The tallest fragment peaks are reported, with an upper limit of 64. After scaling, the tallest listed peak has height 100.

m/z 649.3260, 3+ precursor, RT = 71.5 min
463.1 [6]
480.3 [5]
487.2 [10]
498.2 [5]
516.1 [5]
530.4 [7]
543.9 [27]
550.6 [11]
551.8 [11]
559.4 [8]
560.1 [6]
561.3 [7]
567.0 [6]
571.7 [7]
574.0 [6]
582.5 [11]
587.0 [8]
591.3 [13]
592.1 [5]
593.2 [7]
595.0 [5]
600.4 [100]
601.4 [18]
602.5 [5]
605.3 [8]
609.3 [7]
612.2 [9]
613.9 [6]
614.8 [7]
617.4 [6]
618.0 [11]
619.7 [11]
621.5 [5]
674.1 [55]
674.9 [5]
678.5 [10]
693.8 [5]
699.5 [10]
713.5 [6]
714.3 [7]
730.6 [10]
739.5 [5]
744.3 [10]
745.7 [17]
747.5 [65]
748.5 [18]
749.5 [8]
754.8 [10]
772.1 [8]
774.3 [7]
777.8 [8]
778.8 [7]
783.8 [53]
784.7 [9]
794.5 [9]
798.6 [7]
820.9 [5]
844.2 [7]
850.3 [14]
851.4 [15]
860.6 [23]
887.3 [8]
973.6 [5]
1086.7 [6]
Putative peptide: VREADGSEELLFPQEAR
Posterior probability: 0.99
Mods: none | Formula: C83H132N24O30 | Monoisotopic mass: 1944.9541 Da | Error: +1.1 ppm | Explained intensity: 44% | Cleavages seen: 4 of 16 | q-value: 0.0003 | Measured neutral mass: 1944.956 Da
Annotation: 487.2 [b9^2 or y8^2], 543.9 [b10^2], 591.3 [b11-H2O^2], 600.4 [y5], 601.4 [y5+i], 674.1 [b12^2], 747.5 [y6], 748.5 [y6+i], 851.4 [b15^2], 860.6 [y7], 1086.7 [b10]

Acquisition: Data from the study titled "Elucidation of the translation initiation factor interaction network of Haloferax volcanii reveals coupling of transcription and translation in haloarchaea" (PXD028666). The origin of the sample is Haloferax volcanii. Sample details: material: cytoplasmic extract, nickel affinity eluate; extract: His6-tag co-affinity isolation, tryptic digest. Enzymatic digestion was performed using trypsin. Data were collected with CID fragmentation on LTQ Orbitrap Velos. Fragment tolerance: 0.5 m/z.